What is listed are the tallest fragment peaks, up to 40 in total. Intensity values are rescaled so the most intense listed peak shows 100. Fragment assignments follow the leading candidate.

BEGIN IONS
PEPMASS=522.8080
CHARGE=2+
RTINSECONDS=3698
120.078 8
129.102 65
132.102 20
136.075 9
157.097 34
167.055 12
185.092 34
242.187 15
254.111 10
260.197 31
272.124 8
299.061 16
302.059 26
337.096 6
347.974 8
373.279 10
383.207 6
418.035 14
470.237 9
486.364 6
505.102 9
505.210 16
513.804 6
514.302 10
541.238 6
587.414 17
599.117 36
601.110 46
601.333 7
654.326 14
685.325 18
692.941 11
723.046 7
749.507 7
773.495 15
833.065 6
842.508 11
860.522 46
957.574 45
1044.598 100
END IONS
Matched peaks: 132.102 -> y1; 157.097 -> a2; 185.092 -> b2; 242.187 -> y2-H2O; 254.111 -> b3-H2O; 260.197 -> y2; 272.124 -> b3; 373.279 -> y3; 486.364 -> y4; 513.804 -> precursor-H2O²⁺; 514.302 -> internal WTLL; 541.238 -> b5-H2O; 587.414 -> y5; 654.326 -> b6-H2O; 773.495 -> y6; 842.508 -> y7-H2O; 860.522 -> y7; 957.574 -> y8
Assignment: SPSWTLLKL (99%)
PTMs: none
Molecular formula: C50H81N11O13
Calculated mass: 1043.6015 Da
Precursor mass error: -0.1 ppm
Intensity explained: 43%
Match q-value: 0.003
Species: Homo sapiens
Precursor neutral mass: 1043.601 Da
Residues whose order the peaks leave open: none

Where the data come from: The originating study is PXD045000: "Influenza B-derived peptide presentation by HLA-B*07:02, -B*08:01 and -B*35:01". This sample is of Homo sapiens origin. Sample details: strain: C1R.B*07:02; material: B-lymphoblastoid cells; genotype: transfected with HLA-B*07:02; treatment: uninfected; extract: HLA class I peptides immunopurified with W6/32 antibody; fraction: pool 7. Keep in mind that nobody digested this sample with a protease before measuring it. Instrument | Q Exactive.